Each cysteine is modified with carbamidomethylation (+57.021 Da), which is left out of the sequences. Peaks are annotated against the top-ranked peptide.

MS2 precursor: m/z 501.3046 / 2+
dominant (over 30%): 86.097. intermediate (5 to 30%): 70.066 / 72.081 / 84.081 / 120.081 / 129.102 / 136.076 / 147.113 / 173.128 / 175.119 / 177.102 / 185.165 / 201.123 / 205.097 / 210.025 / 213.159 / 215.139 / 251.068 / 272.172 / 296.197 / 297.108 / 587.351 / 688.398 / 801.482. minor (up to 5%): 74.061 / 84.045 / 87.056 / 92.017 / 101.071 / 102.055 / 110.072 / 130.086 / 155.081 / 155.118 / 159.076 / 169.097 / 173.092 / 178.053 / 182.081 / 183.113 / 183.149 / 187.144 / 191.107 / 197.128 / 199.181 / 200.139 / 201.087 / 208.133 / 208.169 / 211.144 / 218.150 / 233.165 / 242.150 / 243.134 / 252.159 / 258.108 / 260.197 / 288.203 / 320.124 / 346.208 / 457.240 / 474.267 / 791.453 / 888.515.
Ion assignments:
| m/z | ion |
|---|---|
| 147.113 | y1 |
| 218.150 | y2 |
| 346.208 | y3 |
| 474.267 | y4 |
| 587.351 | y5 |
| 688.398 | y6 |
| 801.482 | y7 |
| 888.515 | y8 |
| 201.123 | b2 |
| 129.102 | y1-H2O |
| 130.086 | y1-NH3 |
| 200.139 | y2-H2O |
| 457.240 | y4-NH3 |
| 183.113 | b2-H2O |
| 296.197 | b3-H2O |
| 173.128 | a2 |
| 187.144 | internal-IT-CO |
| 197.128 | internal-IT-H2O |
| 215.139 | internal-IT |
| 242.150 | internal-LQ |
| 74.061 | Imm-T |
| 84.045 | Imm-Q-NH3 |
| 84.081 | Imm-K-NH3 |
| 86.097 | Imm-L/I |
| 101.071 | Imm-Q |
Call: LSITLQQAK
Probability correct: 99%
Other candidates: none found
Chemical formula: C44H80N12O14; Theoretical neutral mass: 1000.5917 Da; Mass error: +2.9 ppm; Backbone bonds with an ion: 8 of 8; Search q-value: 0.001; Source protein: Toll-interacting protein (PLOB_00002798, A0ABN8N581); Location: 47-55; Observed mass: 1000.595 Da; Residues the ladder does not order: none

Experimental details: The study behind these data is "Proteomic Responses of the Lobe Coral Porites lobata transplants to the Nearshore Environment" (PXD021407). organism=Porites lobata. Sample details: material: coral fragment; extract: host S9 post-mitochondrial protein fraction, tryptic digest. Enzymatic digestion was performed using trypsin. Acquired on Q Exactive with HCD.